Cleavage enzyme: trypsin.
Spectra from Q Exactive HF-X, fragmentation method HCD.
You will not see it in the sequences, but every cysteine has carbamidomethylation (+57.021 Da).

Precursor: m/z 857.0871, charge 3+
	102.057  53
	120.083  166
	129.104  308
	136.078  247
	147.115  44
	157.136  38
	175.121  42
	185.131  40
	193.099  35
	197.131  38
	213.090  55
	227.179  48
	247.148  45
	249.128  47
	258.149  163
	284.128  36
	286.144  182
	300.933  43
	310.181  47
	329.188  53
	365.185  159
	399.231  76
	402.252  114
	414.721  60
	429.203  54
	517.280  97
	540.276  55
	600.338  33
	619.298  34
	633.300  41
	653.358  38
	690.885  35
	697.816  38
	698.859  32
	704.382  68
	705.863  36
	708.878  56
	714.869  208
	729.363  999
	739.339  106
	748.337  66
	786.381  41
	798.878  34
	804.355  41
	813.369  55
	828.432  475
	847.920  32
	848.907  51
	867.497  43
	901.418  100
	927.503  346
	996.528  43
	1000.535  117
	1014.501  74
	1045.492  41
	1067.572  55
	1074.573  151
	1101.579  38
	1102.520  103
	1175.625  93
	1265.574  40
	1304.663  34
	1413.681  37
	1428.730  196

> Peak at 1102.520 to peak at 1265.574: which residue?
A residue mass of 163.063, that of tyrosine (Y), matches the observed gap of 163.054.

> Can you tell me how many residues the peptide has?
24 amino acid residues.

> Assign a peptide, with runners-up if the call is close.
GALKTESDNEGYETFVVPDDIGGR (99%)

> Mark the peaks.
102.06 -> immonium E | 120.08 -> immonium F | 136.08 -> immonium Y | 157.14 -> int. AL-CO | 175.12 -> y1 | 185.13 -> int. AL | 197.13 -> int. VP | 213.09 -> int. PD | 247.15 -> int. FV | 249.13 -> int. TF | 286.14 -> int. DIG | 365.19 -> y7^2 | 402.25 -> y4 | 414.72 -> y8^2 | 517.28 -> y5 | 600.34 -> b6 | 633.30 -> b12^2 | 697.82 -> b13^2 | 729.36 -> y7 | 739.34 -> b14-H2O^2 | 748.34 -> b14^2 | 813.37 -> b15-NH3^2 | 828.43 -> y8 | 927.50 -> y9 | 1045.49 -> b10 | 1074.57 -> y10 | 1102.52 -> b11 | 1175.63 -> y11 | 1265.57 -> b12 | 1304.66 -> y12

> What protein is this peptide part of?
Glucose-6-phosphate isomerase (pgi, A0A1D2LA04, Brochothrix thermosphacta), residues 184 to 207.

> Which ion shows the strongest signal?
m/z 729.363 is assigned as y7, that is, the last 7 residues (PDDIGGR), charge 1+.

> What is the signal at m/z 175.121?
The ion at m/z 175.121 is y1, corresponding to the last residue (R), charge 1+.